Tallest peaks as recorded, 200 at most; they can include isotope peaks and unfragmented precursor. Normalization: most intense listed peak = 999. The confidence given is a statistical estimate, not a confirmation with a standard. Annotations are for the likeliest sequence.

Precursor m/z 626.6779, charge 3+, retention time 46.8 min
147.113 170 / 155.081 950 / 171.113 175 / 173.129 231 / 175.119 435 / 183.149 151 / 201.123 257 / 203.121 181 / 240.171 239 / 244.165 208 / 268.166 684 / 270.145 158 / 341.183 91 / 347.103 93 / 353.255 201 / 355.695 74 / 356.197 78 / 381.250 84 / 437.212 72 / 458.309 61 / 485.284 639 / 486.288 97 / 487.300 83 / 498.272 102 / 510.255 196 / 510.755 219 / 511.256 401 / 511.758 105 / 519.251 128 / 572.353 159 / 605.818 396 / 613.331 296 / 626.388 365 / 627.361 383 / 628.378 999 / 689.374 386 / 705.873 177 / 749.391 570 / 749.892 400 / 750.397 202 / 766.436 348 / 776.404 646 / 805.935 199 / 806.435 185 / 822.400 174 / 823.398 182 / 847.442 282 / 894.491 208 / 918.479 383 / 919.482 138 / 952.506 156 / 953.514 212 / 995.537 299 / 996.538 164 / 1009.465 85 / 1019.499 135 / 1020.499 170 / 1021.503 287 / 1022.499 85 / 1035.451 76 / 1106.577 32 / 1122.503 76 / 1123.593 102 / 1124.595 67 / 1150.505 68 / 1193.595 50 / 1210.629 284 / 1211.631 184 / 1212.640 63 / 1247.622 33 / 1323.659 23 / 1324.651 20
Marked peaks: 175.119: y1 +R; 458.309: y4 +AVL; 572.353: y5 +N; 766.436: y7 +GH; 894.491: y8 +Q; 995.537: y9 +T; 498.272: y9^2; 1123.593: y10 +Q; 1210.629: y11 +S; 605.818: y11^2; 705.873: y13^2 +TV; 749.391: y14^2 +S; 805.935: y15^2 +L; 155.081: b2 +GP; 268.166: b3 +L; 381.250: b4 +L; 1106.577: y10-17; 1193.595: y11-17; 240.171: a3; 353.255: a4; 749.892: y14^2 M+1; 750.397: y14^2 M+2; 806.435: y15^2 M+1; 996.538: y9 M+1; 1124.595: y10 M+1; 1211.631: y11 M+1; 1212.640: y11 M+2
Possible sequences: {"GPLLSTVSQTQGHNAVLR": 0.99}
Formula: C80H136N26O26
Mass error: -0.0 ppm
Intensity explained: 42%
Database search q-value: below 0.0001
Residues whose order the peaks leave open: G1-P2, T6-V7, G12-H13, A15-L17

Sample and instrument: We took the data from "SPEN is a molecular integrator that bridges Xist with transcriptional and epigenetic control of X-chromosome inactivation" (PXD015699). The sample analysed here came from Mus musculus. Conditions of this sample: material: nuclear extract; extract: GFP-trap immunoprecipitate. Digestion was done with trypsin. MS2 spectra: HCD, acquired on Q Exactive HF-X.